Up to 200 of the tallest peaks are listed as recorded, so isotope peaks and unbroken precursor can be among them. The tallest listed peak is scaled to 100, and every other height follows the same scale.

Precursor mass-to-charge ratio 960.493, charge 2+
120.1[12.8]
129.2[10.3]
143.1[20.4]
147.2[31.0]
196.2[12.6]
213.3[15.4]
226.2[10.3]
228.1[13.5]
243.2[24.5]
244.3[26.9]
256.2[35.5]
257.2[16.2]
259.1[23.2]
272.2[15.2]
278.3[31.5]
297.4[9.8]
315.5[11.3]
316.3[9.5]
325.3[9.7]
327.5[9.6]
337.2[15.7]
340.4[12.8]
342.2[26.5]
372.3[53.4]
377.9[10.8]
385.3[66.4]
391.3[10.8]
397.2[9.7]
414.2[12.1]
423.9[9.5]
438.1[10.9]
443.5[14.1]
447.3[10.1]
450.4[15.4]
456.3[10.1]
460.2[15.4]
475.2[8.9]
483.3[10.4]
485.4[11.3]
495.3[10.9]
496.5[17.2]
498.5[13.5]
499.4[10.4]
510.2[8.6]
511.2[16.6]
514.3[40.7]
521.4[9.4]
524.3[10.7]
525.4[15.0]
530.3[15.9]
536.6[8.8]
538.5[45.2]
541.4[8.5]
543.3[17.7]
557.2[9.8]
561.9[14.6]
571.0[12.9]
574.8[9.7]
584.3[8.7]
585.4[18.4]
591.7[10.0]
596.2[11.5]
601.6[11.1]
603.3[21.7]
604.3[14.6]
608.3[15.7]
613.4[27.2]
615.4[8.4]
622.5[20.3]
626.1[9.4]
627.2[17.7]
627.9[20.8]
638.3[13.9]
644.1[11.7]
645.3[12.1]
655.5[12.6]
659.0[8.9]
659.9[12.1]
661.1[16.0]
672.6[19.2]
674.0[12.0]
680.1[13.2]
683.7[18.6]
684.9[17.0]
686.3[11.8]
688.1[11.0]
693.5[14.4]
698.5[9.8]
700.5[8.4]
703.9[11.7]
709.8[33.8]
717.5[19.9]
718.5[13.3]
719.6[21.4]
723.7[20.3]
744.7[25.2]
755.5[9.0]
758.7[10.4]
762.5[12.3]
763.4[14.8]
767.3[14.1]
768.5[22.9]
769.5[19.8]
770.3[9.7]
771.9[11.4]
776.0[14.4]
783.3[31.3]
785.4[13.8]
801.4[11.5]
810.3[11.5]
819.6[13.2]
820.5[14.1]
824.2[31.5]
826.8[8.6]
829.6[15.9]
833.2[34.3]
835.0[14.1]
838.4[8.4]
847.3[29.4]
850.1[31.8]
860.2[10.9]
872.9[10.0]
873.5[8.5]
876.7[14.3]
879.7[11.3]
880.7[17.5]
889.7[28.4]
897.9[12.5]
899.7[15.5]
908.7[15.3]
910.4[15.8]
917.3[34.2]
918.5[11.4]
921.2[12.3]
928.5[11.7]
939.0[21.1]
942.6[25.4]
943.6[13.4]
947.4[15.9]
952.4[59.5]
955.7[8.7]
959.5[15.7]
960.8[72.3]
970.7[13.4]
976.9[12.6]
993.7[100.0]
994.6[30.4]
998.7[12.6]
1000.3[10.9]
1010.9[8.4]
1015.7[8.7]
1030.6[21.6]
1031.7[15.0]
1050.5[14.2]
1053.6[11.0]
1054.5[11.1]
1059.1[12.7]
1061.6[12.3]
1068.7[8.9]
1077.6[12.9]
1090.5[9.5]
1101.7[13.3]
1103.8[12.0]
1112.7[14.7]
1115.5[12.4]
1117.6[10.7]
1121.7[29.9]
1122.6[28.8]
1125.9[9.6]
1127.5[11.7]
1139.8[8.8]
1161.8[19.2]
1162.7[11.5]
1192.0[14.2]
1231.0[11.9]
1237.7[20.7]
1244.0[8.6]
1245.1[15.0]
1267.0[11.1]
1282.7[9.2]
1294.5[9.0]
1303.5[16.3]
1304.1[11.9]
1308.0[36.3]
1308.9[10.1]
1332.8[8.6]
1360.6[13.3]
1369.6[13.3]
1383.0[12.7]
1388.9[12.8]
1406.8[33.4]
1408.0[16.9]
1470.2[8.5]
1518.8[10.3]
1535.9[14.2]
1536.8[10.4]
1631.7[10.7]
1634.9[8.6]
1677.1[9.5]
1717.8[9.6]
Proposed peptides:
  (carb)-VLEEVADKPQTEFLMK - highly likely, 90%
Mods: carbamylation on the N-terminus
Molecular formula: C85H138N20O28S
Theoretical neutral mass: 1918.9710 Da
Explained intensity: 22%
Cleavages seen: 12 of 15
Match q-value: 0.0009
Neutral mass: 1918.971 Da
Order taken from the database: A6-D7, P9-Q10, T11-E12
Ions assigned: imm F at 120.1 | y1-H2O at 129.2 | b1 at 143.1 | y1 at 147.2 | b2 at 256.2 | y2 at 278.3 | b3 at 385.3 | y3 at 391.3 | b4 at 514.3 | y4 at 538.5 | b5 at 613.4 | y6 at 768.5 | y14++ at 833.2 | precursor-NH3++ at 952.4 | y8 at 993.7 | y8 13C at 994.6 | y9 at 1121.7 | y11 at 1308.0 | y11 13C at 1308.9 | y12 at 1406.8 | y13 at 1535.9 | y13 13C at 1536.8

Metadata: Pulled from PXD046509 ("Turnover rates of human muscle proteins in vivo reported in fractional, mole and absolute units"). The sample comes from Homo sapiens. Conditions of this sample: material: vastus lateralis muscle; clinical group: healthy, physically active; treatment: daily deuterium oxide (D2O) intake; time: day 8 of D2O intake. Cleaved with trypsin. The spectra come from Q Exactive HF, and fragmentation was by HCD. Fragment m/z values are accurate only to about 0.5.